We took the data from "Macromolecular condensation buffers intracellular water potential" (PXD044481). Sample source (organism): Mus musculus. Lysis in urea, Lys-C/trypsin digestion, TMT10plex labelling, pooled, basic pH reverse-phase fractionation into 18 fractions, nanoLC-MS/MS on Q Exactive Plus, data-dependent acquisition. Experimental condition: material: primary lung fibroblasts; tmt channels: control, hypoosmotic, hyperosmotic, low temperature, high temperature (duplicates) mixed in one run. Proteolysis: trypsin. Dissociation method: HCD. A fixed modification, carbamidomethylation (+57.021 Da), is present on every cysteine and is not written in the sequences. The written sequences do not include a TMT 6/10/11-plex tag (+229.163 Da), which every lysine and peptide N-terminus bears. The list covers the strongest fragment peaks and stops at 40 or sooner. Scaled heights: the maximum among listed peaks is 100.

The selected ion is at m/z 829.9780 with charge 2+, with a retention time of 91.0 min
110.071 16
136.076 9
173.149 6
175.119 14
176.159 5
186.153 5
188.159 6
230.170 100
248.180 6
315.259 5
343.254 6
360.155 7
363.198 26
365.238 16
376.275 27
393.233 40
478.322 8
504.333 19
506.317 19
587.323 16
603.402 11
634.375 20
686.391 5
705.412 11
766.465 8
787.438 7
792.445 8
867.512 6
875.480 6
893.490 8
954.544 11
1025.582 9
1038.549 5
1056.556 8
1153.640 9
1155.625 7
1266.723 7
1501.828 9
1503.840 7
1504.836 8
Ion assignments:
Imm-Y 136.076
tag ion 230.170
a1 365.238
y1 376.275
b1 393.233
a2 478.322
y2 504.333
b2 506.317
y3 603.402
b3 634.375
b4 705.412
y4 766.465
b5 792.445
y5 867.512
b6-H2O 875.480
b6 893.490
y6 954.544
y7 1025.582
b7-H2O 1038.549
b7 1056.556
y8 1153.640
b8 1155.625
y9 1266.723
First choice: YIQASTYVQK - confident
Modifications: only the fixed ones
Calculated monoisotopic mass: 1657.9445 Da
Precursor mass error: -1.8 ppm
Explained intensity: 71%
Cleavages seen: 9 of 9
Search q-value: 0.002
From protein: Protein-lysine 6-oxidase (Lox, P28301)
Residues: 215-224
Protein's organism: Mus musculus
Specificity: one end was not made by the enzyme